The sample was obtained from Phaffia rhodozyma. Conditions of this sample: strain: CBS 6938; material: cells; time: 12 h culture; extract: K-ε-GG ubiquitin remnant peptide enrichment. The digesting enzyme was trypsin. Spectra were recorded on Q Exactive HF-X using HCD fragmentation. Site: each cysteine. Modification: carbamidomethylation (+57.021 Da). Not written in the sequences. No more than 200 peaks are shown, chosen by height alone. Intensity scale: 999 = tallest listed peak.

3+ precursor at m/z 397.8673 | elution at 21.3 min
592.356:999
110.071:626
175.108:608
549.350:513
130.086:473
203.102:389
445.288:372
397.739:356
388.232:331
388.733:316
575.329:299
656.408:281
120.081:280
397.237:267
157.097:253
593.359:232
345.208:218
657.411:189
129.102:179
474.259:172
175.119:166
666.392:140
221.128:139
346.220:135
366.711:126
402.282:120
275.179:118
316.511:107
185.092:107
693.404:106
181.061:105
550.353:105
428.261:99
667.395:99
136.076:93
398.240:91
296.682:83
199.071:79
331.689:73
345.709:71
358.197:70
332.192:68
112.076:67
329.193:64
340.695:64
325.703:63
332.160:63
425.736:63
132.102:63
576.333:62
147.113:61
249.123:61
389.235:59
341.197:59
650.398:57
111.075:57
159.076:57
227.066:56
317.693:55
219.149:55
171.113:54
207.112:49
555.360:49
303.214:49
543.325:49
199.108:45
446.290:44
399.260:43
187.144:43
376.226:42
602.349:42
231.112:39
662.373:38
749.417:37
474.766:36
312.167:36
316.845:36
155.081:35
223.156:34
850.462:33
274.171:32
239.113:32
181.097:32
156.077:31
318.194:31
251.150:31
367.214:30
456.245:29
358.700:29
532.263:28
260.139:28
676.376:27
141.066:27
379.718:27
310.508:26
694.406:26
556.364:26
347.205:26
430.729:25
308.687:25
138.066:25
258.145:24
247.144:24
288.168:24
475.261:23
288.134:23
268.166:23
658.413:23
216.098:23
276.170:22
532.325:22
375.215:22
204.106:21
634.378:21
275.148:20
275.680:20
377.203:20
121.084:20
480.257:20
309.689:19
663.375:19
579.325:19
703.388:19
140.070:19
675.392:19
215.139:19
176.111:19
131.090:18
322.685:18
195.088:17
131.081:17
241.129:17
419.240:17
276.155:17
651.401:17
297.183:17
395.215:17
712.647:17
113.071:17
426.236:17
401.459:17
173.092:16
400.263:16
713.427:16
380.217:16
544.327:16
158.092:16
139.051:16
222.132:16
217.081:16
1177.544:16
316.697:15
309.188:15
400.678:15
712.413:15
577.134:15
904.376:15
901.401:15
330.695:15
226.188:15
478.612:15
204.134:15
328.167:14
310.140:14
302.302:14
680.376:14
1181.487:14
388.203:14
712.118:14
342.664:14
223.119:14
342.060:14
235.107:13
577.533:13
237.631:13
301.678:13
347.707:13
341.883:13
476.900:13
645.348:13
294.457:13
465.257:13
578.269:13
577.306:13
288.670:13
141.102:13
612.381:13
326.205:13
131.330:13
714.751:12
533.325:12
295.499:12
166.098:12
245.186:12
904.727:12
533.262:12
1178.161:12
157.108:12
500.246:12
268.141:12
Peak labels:
* 120.081 = immonium F
* 121.084 = immonium F isotope
* 129.102 = y1-H2O
* 130.086 = y1-NH3
* 131.090 = y1-NH3 isotope
* 147.113 = y1
* 217.081 = a2
* 227.066 = b2-H2O
* 237.631 = y4++
* 258.145 = y2-H2O
* 276.155 = y2
* 301.678 = y5++
* 316.511 = y8+++
* 316.845 = y8+++ isotope
* 375.215 = y6++
* 377.203 = y3
* 425.736 = y7++
* 426.236 = y7++ isotope
* 456.245 = y4-H2O
* 465.257 = y8-H2O++
* 474.259 = y4
* 475.261 = y4 isotope
* 602.349 = y5
* 749.417 = y6
* 850.462 = y7
Candidate: EDPTFKPTEK (0.90)
Mods: none | Calculated monoisotopic mass: 1190.5819 Da | Precursor error: -1.5 ppm | Matched intensity: 13% | Protein match: 60s ribosomal protein l5 (A0A0F7SHW7) | Protein positions: 251-260 | Protein's organism: Phaffia rhodozyma | Order not shown by the fragments: E1-D2